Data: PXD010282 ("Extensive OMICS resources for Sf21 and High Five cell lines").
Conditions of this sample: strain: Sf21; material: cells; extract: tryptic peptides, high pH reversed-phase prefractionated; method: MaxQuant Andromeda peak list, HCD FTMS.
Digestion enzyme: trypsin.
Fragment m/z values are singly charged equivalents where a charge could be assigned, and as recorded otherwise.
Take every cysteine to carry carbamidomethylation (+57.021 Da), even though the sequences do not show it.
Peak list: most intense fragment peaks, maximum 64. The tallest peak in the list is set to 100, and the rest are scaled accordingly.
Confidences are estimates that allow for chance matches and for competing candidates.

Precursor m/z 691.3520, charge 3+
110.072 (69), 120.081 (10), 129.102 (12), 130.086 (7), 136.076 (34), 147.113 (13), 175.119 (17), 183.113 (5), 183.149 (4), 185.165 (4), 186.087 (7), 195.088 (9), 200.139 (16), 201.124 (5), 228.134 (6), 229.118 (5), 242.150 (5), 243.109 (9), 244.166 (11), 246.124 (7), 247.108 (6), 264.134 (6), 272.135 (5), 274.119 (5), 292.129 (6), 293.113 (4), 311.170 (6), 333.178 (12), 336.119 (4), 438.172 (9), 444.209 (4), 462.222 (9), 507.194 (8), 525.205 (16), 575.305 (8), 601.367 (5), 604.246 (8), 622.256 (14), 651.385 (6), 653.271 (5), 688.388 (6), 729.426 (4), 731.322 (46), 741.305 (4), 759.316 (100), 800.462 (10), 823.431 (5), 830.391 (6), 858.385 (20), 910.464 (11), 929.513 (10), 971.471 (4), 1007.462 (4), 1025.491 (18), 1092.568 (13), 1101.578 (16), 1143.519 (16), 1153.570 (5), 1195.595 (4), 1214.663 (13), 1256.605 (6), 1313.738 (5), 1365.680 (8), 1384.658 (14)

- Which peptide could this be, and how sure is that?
  HGQDSPHVLGDIQLLEGEK
Probability: 99%
Lower-ranked matches: none

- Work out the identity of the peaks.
  147.113  y1
333.178  y3
462.222  y4
575.305  y5
688.388  y6
1101.578  y10
1214.663  y11
1313.738  y12
195.088  b2
438.172  b4
525.205  b5
622.256  b6
759.316  b7
858.385  b8
971.471  b9
1143.519  b11
1256.605  b12
1384.658  b13
129.102  y1-H2O
130.086  y1-NH3
444.209  y4-H2O
507.194  b5-H2O
604.246  b6-H2O
741.305  b7-H2O
731.322  a7
830.391  a8
186.087  internal-GQ
201.124  internal-DI-CO
229.118  internal-DI
242.150  internal-IQ
110.072  imm. H